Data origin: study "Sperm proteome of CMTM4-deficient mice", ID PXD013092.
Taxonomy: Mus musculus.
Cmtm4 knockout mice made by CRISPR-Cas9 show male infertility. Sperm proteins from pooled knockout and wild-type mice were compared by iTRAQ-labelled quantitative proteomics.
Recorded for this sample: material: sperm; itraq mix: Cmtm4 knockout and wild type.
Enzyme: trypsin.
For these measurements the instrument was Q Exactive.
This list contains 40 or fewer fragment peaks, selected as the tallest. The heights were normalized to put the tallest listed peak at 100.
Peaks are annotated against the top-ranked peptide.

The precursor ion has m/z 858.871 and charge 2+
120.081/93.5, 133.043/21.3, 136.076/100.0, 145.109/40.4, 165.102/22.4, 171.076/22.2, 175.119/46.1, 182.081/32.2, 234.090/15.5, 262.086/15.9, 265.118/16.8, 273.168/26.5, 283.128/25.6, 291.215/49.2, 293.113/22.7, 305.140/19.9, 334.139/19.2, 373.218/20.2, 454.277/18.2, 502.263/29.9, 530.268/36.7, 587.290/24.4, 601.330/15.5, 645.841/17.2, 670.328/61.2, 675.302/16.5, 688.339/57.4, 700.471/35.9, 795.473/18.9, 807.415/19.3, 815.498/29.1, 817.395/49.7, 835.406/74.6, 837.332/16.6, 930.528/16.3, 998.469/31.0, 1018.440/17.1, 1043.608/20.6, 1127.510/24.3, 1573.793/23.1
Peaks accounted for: imm. Y = 136.076; imm. F = 120.081; b6 = 835.406; b5-H2O = 670.328; b5 = 688.339; b6-H2O = 817.395; whole tag = 145.109; b3 = 530.268; y1 = 182.081; b7 = 998.469; b1 = 273.168; y2 = 283.128; b4 = 587.290; b8 = 1127.510; YE internal = 293.113; imm. C(cam) = 133.043; a6 = 807.415; y2-H2O = 265.118; C[+57.0215]T internal = 262.086; C[+57.0215]T-CO internal = 234.090
Possible identities:
1) [+144.1021]-QQEGTFYEFC[+57.0215]TY [99%]
Modifications: an iTRAQ 4-plex tag on the N-terminus and carbamidomethylation on C10; Monoisotopic mass: 1715.7259 Da; Explained intensity: 62%; Backbone bonds with an ion: 9 of 11; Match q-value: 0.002; Protein match: Nipsnap homolog 3A (Nipsnap3a, B1AWZ3); Residues: 31-42; Taxon: Mus musculus; Peptide ends: one end was not made by the enzyme; Stretches of unproven order: Q2-E3, F9-C10